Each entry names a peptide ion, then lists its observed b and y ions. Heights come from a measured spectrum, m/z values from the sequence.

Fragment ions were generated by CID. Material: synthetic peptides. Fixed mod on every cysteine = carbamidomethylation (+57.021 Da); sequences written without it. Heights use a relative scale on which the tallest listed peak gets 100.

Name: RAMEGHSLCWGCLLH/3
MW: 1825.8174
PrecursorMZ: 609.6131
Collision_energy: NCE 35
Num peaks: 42
180.0966 3 b3 2+
191.6261 1 y3 2+
228.1455 1 b2
269.1608 7 y2
273.1287 1 b5 2+
300.1521 1 y5 2+
341.6581 23 b6 2+
359.1860 4 b3
382.2449 7 y3
385.1741 47 b7 2+
393.1918 2 y6 2+
441.7162 14 b8 2+
473.2071 12 y7 2+
488.2286 28 b4
521.7315 48 b9 2+
529.7491 6 y8 2+
542.2755 14 y4
545.2501 30 b5
573.2651 14 y9 2+
599.2970 34 y5
614.7711 3 b10 2+
641.7946 2 y10 2+
643.2819 12 b11 2+
670.3054 21 y11 2+
682.3090 23 b6
723.2972 42 b12 2+
734.8267 19 y12 2+
769.3410 9 b7
779.8392 76 b13 2+
785.3763 41 y6
835.8654 7 y14 2+
836.3813 100 b14 2+
882.4250 11 b8
945.4070 38 y7
1042.4557 4 b9
1058.4910 12 y8
1145.5231 11 y9
1228.5350 1 b10
1282.5819 1 y10
1285.5565 1 b11
1339.6034 1 y11
1445.5872 1 b12

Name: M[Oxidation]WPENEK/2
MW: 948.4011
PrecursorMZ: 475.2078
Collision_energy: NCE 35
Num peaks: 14
147.1128 1 y1
260.1241 1 y4 2+
276.1554 1 y2
308.6505 1 y5 2+
334.1220 31 b2
390.1983 2 y3
401.6901 1 y6 2+
431.1747 1 b3
519.2409 4 y4
560.2173 1 b4
616.2937 100 y5
674.2603 2 b5
802.3730 4 y6
803.3029 2 b6

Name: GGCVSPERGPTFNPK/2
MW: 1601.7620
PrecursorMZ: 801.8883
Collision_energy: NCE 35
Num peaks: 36
244.1656 18 y2
275.0808 9 b3
358.2085 10 y3
374.1493 1 b4
422.1925 1 b8 2+
458.7536 1 y8 2+
461.1813 5 b5
499.2296 1 b10 2+
505.2769 5 y4
523.2749 1 y9 2+
549.7535 1 b11 2+
558.2341 1 b6
571.8013 18 y10 2+
615.3173 12 y11 2+
623.2877 3 b12 2+
664.8515 12 y12 2+
680.3091 6 b13 2+
687.2767 5 b7
703.3774 6 y6
728.8355 4 b14 2+
744.8668 26 y13 2+
760.3988 13 y7
773.3776 3 y14 2+
843.3777 16 b8
900.3992 13 b9
916.4999 18 y8
997.4520 3 b10
1045.5425 2 y9
1098.4996 13 b11
1142.5953 31 y10
1229.6273 22 y11
1245.5681 32 b12
1328.6957 3 y12
1359.6110 100 b13
1456.6638 1 b14
1488.7263 1 y13

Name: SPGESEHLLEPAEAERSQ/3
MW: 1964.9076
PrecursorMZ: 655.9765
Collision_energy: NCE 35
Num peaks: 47
185.0921 1 b2
234.1084 1 y2
242.1135 1 b3
260.1297 1 y4 2+
295.6483 1 y5 2+
360.1696 1 y6 2+
362.6485 2 b7 2+
371.1561 3 b4
390.2096 5 y3
395.6881 1 y7 2+
419.1905 4 b8 2+
444.2145 100 y8 2+
458.1881 1 b5
475.7325 9 b9 2+
508.7358 8 y9 2+
519.2521 16 y4
540.2538 42 b10 2+
565.2778 1 y10 2+
587.2308 1 b6
588.7802 15 b11 2+
590.2892 32 y5
621.8199 3 y11 2+
624.2988 11 b12 2+
688.8201 26 b13 2+
719.3318 30 y6
724.2897 20 b7
724.3386 20 b14 2+
754.8706 1 y13 2+
788.8599 6 b15 2+
790.3690 15 y7
798.3867 6 y14 2+
837.3737 5 b8
862.9080 3 y15 2+
866.9105 11 b16 2+
887.4218 45 y8
891.4186 15 y16 2+
910.4265 12 b17 2+
939.9451 1 y17 2+
950.4578 14 b9
1016.4644 6 y9
1079.5004 57 b10
1129.5483 1 y10
1176.5531 1 b11
1242.6324 1 y11
1247.5902 1 b12
1376.6328 1 b13
1379.6914 1 y12

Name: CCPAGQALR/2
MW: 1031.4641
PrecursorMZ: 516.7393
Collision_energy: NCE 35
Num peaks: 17
175.1190 3 y1
244.1530 1 y4 2+
288.2030 1 y2
321.0686 33 b2
356.7086 8 y7 2+
359.2401 3 y3
418.1213 1 b3
487.2987 2 y4
489.1584 4 b4
544.3202 7 y5
546.1799 1 b5
615.3573 2 y6
674.2385 1 b6
712.4100 100 y7
745.2756 1 b7
858.3597 3 b8
872.4407 1 y8

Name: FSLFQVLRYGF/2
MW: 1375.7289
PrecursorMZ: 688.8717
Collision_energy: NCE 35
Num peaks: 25
223.1077 2 y2
235.1077 4 b2
328.1818 1 y5 2+
348.1918 5 b3
386.1711 16 y3
495.2602 5 b4
496.2898 12 b8 2+
515.2795 6 y8 2+
542.2722 64 y4
571.8215 10 y9 2+
577.8215 6 b9 2+
606.3322 100 b10 2+
615.3375 10 y10 2+
623.3188 13 b5
655.3562 52 y5
722.3872 11 b6
754.4246 28 y6
835.4713 19 b7
882.4832 35 y7
991.5724 46 b8
1029.5516 33 y8
1142.6357 4 y9
1154.6357 5 b9
1211.6571 5 b10
1229.6677 1 y10

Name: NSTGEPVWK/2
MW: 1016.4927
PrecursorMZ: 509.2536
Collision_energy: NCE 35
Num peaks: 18
147.1128 4 y1
202.0822 44 b2
265.1603 3 y4 2+
303.1299 10 b3
333.1921 9 y2
358.1923 2 y6 2+
360.1514 2 b4
408.7162 11 y7 2+
452.2322 21 y8 2+
489.1940 21 b5
529.3133 35 y4
586.2467 1 b6
658.3559 11 y5
685.3151 7 b7
715.3774 91 y6
816.4250 100 y7
871.3945 17 b8
903.4570 3 y8

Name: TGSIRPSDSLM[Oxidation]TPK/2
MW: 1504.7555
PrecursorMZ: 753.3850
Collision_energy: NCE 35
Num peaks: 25
244.1656 8 y2
345.2133 7 y3
359.1925 3 b4
404.1995 1 y7 2+
492.2487 1 y4
515.2936 22 b5
574.2924 2 y10 2+
581.2820 4 b11 2+
612.3464 1 b6
630.8345 35 y11 2+
631.8059 15 b12 2+
674.3505 23 y12 2+
680.3323 11 b13 2+
692.3647 79 y6
699.3784 44 b7
807.3917 1 y7
814.4053 100 b8
894.4237 8 y8
901.4374 4 b9
991.4765 12 y9
1014.5214 25 b10
1147.5776 4 y10
1161.5569 9 b11
1262.6045 37 b12
1359.6573 2 b13

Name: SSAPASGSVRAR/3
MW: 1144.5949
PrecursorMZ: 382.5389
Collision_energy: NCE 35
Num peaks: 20
175.0713 10 b2
175.1190 10 y1
246.1084 5 b3
246.1561 5 y2
251.1664 1 y4 2+
294.6824 1 y5 2+
323.1932 1 y6 2+
343.1612 1 b4
366.7092 6 y7 2+
402.2278 4 y8 2+
402.2572 4 y3
414.1983 1 b5
450.7303 100 b10 2+
450.7541 100 y9 2+
486.2489 62 b11 2+
486.2727 62 y10 2+
501.2303 1 b6
501.3256 1 y4
529.7887 7 y11 2+
558.2518 1 b7

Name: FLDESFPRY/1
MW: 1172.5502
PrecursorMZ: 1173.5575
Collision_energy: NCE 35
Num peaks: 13
338.1823 1 y2
376.1867 1 b3
435.2350 5 y3
505.2293 1 b4
582.3035 3 y4
592.2613 1 b5
669.3355 39 y5
739.3297 1 b6
798.3781 100 y6
836.3825 1 b7
913.4050 6 y7
992.4836 12 b8
1026.4891 1 y8

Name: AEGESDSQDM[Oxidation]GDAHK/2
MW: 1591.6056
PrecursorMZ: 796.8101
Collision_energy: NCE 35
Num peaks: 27
284.1717 5 y2
355.2088 7 y3
387.1510 6 b4
470.2358 5 y4
474.1831 3 b5
502.7087 12 y9 2+
527.2573 17 y5
560.2222 8 y10 2+
589.2100 37 b6
603.7382 26 y11 2+
668.2595 9 y12 2+
674.2927 74 y6
696.7703 100 y13 2+
723.7573 8 b14 2+
761.2916 31 y14 2+
789.3196 31 y7
804.3006 5 b8
917.3782 12 y8
919.3276 50 b9
1004.4102 69 y9
1066.3629 3 b10
1119.4371 12 y10
1206.4691 47 y11
1238.4114 27 b12
1309.4485 7 b13
1392.5332 18 y13
1446.5074 9 b14

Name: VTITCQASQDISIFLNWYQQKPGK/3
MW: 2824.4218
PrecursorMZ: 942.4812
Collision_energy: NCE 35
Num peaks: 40
279.1739 1 y5 2+
301.1870 9 y3
314.2074 1 b3
343.2032 1 y6 2+
415.2551 16 b4
424.7349 2 y7 2+
429.2820 4 y4
517.7745 8 y8 2+
557.3406 18 y5
574.7960 12 y9 2+
575.2858 11 b5
631.3380 10 y10 2+
685.3992 27 y6
703.3444 12 b6
704.8723 24 y11 2+
761.4142 10 y12 2+
774.3815 16 b7
804.9303 100 y13 2+
848.4625 11 y7
861.4135 25 b8
861.4723 25 y14 2+
983.0151 62 y16 2+
989.4720 12 b9
1034.5417 8 y8
1104.4990 7 b10
1148.5847 11 y9
1217.5830 12 b11
1261.6688 7 y10
1263.1283 6 b21 2+
1311.6547 1 b22 2+
1363.6840 5 y23 2+
1408.7372 10 y11
1417.6991 2 b13
1521.8213 1 y12
1564.7676 1 b14
1677.8517 2 b15
1721.9374 5 y14
1791.8945 1 b16
1965.0228 1 y16
1977.9739 1 b17

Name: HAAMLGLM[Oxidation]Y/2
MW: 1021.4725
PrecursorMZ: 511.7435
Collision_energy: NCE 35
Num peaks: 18
182.0812 17 y1
209.1033 1 b2
280.1404 1 b3
291.1469 1 b6 2+
329.1166 27 y2
347.6889 9 b7 2+
411.1809 6 b4
421.2066 100 b8 2+
442.2006 3 y3
499.2221 10 y4
524.2650 11 b5
581.2864 6 b6
612.3062 6 y5
694.3705 40 b7
743.3466 1 y6
814.3838 1 y7
841.4059 43 b8
885.4209 1 y8